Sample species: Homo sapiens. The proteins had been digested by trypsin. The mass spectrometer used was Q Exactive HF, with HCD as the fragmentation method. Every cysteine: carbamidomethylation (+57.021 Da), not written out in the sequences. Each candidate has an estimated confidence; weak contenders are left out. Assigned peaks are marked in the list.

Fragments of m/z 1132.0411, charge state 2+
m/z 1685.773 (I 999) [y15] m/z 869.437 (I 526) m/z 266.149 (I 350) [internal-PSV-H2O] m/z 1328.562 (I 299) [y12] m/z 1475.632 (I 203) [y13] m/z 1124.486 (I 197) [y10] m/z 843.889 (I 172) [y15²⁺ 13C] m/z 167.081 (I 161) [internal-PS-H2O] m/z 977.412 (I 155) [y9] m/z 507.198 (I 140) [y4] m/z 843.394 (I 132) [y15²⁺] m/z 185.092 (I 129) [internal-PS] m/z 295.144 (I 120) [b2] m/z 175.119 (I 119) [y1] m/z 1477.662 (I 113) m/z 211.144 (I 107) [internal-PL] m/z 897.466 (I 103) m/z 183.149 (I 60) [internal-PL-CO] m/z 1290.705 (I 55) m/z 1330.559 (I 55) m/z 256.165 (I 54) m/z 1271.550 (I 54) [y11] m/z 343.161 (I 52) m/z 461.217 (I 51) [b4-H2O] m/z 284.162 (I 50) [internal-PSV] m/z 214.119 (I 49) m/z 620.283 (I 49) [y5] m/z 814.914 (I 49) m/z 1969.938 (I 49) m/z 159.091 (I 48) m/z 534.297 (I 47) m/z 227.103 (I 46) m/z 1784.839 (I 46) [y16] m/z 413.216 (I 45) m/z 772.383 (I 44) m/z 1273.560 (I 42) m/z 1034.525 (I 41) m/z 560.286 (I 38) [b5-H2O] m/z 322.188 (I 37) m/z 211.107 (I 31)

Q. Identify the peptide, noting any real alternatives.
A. {"FFPSVPLFGFFGNGEIGCDR": "99%"}

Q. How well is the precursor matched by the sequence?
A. The theoretical m/z is 1132.0357, which gives an error of +4.8 ppm.